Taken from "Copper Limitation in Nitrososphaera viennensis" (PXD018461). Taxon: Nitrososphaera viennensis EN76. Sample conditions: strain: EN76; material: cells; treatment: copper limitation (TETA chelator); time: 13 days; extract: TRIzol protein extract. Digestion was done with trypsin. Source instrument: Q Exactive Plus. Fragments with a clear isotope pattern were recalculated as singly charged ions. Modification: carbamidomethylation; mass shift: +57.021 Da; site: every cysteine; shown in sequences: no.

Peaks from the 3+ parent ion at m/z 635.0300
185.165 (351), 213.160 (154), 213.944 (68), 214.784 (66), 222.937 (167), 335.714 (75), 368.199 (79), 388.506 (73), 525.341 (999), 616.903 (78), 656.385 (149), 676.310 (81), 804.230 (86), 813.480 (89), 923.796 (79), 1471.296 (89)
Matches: {"VIIFLTADAFGVMPPIAK": 0.60, "none of these": 0.40}
Precursor neutral mass: 1902.068 Da
Peak labels:
| m/z | ion |
|---|---|
| 525.34 | y5 |
| 185.17 | a2 |
| 213.16 | b2 |
| 656.39 | y6 |